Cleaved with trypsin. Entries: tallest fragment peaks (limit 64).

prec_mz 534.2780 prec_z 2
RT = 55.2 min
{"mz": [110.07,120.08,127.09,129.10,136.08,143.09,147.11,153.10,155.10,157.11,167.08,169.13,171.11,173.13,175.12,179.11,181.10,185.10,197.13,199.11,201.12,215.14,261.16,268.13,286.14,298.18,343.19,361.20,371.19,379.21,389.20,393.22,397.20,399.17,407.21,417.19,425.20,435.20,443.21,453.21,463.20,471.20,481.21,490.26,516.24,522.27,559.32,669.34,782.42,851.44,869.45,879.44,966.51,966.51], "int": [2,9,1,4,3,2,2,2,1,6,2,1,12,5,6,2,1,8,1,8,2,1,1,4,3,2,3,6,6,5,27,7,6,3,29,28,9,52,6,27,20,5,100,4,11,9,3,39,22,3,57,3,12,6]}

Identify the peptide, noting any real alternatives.
- TPSLFEAFR: 0.99

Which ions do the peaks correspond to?
869.45,y7+
669.34,y5+
782.42,y6+
966.51,y8+
171.11,a2+
522.27,y4+
120.08,Imm-F
199.11,b2+
393.22,y3+
175.12,y1+
157.11,y1-H2O+
268.13,b3-H2O+
286.14,b3+
851.44,y7-H2O+
298.18,PSL internal
181.10,b2-H2O+

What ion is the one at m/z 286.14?
m/z 286.14 is due to b3+, that is, the first 3 residues (TPS), charge 1+.

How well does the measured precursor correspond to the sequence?
The deviation from the calculated m/z of 534.2796 is -3.1 ppm.